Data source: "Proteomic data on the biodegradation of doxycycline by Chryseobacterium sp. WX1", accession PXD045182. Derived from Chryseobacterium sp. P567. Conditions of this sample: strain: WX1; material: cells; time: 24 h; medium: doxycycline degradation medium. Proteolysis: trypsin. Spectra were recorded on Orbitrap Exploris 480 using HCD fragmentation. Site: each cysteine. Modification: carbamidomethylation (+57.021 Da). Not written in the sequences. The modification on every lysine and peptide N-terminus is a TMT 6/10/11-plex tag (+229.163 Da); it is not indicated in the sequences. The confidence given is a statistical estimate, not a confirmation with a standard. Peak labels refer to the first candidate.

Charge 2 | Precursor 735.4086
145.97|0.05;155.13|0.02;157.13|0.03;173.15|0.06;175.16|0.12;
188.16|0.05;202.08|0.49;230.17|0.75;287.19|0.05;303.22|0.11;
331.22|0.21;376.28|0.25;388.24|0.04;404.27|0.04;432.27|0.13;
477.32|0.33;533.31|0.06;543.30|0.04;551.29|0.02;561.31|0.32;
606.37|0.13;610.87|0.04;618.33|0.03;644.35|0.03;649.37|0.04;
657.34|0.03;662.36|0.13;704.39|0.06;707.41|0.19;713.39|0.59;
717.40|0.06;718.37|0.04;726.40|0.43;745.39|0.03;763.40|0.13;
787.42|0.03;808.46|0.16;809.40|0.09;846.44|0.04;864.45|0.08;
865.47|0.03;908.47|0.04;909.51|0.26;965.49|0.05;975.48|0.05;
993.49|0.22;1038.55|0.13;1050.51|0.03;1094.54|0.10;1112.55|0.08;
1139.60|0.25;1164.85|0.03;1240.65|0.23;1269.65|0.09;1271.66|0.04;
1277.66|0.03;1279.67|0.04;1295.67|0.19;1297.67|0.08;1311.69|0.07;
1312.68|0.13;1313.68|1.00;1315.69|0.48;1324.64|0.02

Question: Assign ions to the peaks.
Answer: y1 +K at 376.28, y2 +T at 477.32, y3 +E at 606.37, y4 +T at 707.41, y5 +T at 808.46, y6 +T at 909.51, y7 +E at 1038.55, y8 +T at 1139.60, b1 +T at 331.22, b2 +T at 432.27, b3 +E at 561.31, b4 +T at 662.36, b5 +T at 763.40, b6 +T at 864.45, b7 +E at 993.49, b8 +T at 1094.54, b3-18 at 543.30, b4-18 at 644.35, b5-18 at 745.39, b6-18 at 846.44, b7-18 at 975.48, a1 at 303.22, a2 at 404.27, a3 at 533.31, a7 at 965.49, p-18^2 at 726.40, whole tag at 230.17

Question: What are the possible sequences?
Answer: TTETTTETK
Certainty: very high, 99%
Other possibilities: none found

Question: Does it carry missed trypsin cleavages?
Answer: Missed cleavages: none.

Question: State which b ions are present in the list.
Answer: b1, b2, b3, b4, b5, b6, b7 and b8.